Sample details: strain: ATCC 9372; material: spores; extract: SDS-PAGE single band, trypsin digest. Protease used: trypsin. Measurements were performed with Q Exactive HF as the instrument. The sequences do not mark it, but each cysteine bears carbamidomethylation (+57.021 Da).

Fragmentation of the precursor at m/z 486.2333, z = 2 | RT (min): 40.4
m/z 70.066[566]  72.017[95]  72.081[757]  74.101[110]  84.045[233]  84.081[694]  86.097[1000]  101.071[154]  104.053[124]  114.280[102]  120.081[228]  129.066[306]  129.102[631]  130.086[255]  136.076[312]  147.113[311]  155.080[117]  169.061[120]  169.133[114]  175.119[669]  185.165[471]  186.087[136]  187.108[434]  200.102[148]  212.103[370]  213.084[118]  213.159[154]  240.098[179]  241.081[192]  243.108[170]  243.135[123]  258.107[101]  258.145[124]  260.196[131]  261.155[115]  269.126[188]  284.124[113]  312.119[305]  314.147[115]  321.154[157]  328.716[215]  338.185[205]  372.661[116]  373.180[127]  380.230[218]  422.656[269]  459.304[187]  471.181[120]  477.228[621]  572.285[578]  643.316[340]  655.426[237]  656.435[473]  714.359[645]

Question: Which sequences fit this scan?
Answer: QEAASFYR
Est. probability: 99%
Next best: none

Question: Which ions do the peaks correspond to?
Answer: 84.05 imm(E-18), 101.07 a1, 120.08 imm(F), 136.08 imm(Y), 175.12 y1, 240.10 b2-18, 241.08 b2-17, 258.11 b2, 312.12 b3-17, 321.15 y2-17, 338.19 y2, 477.23 precursor-18^2+, 572.29 y4, 643.32 y5, 714.36 y6

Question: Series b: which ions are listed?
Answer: b2.